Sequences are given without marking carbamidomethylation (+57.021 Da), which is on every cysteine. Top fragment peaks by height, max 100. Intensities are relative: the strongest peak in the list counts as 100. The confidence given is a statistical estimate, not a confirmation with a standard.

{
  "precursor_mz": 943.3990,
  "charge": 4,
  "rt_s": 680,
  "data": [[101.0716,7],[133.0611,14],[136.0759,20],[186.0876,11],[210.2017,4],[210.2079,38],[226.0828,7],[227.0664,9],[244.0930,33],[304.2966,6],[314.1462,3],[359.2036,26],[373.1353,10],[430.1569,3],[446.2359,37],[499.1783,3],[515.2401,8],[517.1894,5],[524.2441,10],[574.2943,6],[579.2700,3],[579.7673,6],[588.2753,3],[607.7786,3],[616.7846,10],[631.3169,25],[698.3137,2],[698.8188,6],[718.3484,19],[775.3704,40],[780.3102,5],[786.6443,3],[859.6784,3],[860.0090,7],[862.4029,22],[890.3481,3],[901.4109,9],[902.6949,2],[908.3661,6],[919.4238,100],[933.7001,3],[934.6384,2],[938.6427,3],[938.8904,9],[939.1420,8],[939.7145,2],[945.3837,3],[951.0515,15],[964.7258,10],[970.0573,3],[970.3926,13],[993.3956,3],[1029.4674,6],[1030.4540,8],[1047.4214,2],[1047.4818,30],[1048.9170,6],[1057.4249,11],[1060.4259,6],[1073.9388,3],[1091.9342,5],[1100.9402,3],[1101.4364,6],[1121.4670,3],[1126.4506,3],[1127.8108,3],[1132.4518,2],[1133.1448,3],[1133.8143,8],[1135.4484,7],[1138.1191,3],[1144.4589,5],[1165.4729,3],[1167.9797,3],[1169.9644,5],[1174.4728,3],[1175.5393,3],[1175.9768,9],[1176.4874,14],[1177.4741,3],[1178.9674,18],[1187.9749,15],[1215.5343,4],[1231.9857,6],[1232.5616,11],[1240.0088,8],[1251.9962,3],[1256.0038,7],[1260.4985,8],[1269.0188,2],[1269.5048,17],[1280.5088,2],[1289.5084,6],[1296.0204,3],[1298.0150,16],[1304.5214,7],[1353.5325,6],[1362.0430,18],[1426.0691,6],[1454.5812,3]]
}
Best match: DQEGSSTGQSSSHGQHGSGSSQSSSYGQQGSGSGQSPSR at M+1
Confidence in the match: good, 90%
PTMs: none
Formula: C143H221N53O68
Backbone bonds with an ion: 21 of 38
Protein: Hornerin (HRNR, Q86YZ3)
Neutral mass: 3769.567 Da (M+1 peak)
Interpreted peaks: 101.07 is immonium Q, 136.08 is immonium Y, 186.09 is internal GQ, 226.08 is b2-H2O, 227.07 is b2-NH3, 244.09 is b2, 314.15 is internal GQQ, 359.20 is y3, 373.14 is b3, 430.16 is b4, 446.24 is y4, 499.18 is b5-H2O, 515.24 is y11-H2O++, 517.19 is b5, 524.24 is y11++, 574.29 is y5, 579.27 is y12-H2O++, 579.77 is y12-H2O++ isotope, 588.28 is y12++, 607.78 is y13-H2O++, 616.78 is y13++, 631.32 is y6, 698.31 is y14++, 698.82 is y14++ isotope, 718.35 is y7, 775.37 is y8, 862.40 is y9, 890.35 is b9, 901.41 is y10-H2O, 908.37 is b28+++, 919.42 is y10, 938.64 is precursor-H2O++++, 938.89 is precursor-NH3++++, 939.14 is precursor-NH3++++ isotope, 951.05 is b29+++, 970.06 is b30+++, 970.39 is b30+++ isotope, 993.40 is b21++, 1029.47 is y11-H2O, 1030.45 is y11-NH3, 1047.48 is y11, 1048.92 is b22-NH3++, 1057.42 is b22++, 1091.93 is b23-H2O++, 1100.94 is b23++, 1101.44 is b23++ isotope, 1133.14 is y36+++, 1135.45 is b24-H2O++, 1144.46 is b24++, 1175.54 is y12, 1178.97 is b25-H2O++, 1187.97 is b25++, 1215.53 is y13-NH3, 1232.56 is y13, 1260.50 is b26-H2O++, 1269.50 is b26++, 1289.51 is b27-NH3++, 1298.02 is b27++, 1353.53 is b28-NH3++, 1362.04 is b28++, 1426.07 is b29++, 1454.58 is b30++

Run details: organism=Homo sapiens. Experimental condition: strain: U2OS; material: cells; method: Q Exactive HF; fraction: F2. Fragmentation = HCD.